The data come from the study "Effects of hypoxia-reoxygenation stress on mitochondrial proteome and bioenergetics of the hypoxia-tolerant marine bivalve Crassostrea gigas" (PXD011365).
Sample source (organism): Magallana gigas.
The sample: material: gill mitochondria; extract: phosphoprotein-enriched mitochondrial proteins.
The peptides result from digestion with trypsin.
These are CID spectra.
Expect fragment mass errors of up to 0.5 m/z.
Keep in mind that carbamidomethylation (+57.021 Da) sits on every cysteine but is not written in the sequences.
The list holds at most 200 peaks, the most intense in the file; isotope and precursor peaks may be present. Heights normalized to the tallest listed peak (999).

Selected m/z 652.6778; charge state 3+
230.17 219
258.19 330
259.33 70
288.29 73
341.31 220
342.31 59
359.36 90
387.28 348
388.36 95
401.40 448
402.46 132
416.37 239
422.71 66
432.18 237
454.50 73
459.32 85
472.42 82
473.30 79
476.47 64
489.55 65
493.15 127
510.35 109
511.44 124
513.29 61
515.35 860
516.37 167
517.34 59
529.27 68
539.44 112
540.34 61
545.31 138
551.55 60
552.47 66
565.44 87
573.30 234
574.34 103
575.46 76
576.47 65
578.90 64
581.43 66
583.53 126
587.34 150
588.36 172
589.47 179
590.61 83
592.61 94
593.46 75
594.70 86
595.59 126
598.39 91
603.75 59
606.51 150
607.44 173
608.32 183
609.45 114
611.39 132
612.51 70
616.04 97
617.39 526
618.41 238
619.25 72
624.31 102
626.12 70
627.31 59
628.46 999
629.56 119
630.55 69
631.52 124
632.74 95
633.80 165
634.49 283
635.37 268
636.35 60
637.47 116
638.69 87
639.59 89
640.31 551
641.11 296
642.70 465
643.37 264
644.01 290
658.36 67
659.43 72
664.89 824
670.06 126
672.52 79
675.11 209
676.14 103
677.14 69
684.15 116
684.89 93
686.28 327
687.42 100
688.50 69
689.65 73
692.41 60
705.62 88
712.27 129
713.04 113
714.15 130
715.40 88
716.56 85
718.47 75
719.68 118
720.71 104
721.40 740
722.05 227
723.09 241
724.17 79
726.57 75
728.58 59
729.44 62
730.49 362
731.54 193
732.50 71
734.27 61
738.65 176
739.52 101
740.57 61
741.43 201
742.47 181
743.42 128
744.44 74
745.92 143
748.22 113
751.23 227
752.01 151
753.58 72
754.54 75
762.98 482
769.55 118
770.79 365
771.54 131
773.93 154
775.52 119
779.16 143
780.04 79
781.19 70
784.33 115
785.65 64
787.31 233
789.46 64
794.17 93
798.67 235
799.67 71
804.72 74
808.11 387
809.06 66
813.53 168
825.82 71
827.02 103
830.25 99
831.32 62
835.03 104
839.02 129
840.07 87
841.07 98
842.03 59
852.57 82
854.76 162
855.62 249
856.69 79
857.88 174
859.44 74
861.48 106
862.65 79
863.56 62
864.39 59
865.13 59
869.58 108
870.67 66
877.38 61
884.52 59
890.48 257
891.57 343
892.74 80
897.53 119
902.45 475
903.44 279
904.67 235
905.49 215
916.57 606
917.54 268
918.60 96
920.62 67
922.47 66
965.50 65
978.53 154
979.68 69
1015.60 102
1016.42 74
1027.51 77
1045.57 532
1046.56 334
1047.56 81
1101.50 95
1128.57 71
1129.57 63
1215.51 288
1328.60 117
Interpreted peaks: 628.46 = y5, 515.35 = y4, 664.89 = b12++, 721.40 = b13++, 762.98 = y13++, 770.79 = b14++, 891.57 = b16++, 258.19 = y4++, 1215.51 = b11, 855.62 = y7, 416.37 = y3, 432.18 = b4, 741.43 = y6, 608.32 = b11++, 813.53 = y14++, 516.37 = y4 iso1, 493.15 = y8++, 629.56 = y5 iso1, 1328.60 = b12, 835.03 = b15++, 1101.50 = b10, 856.69 = y7 iso1, 859.44 = b8, 288.29 = y2, 529.27 = b5
Top hit: SGWTPTNDIENILVQIR, probability 0.99
Modifications: none
Elemental formula: C86H138N24O28
Calculated mass: 1955.0112 Da
Explained intensity: 24%
Cleavages seen: 12 of 16
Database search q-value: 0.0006
Precursor neutral mass: 1955.012 Da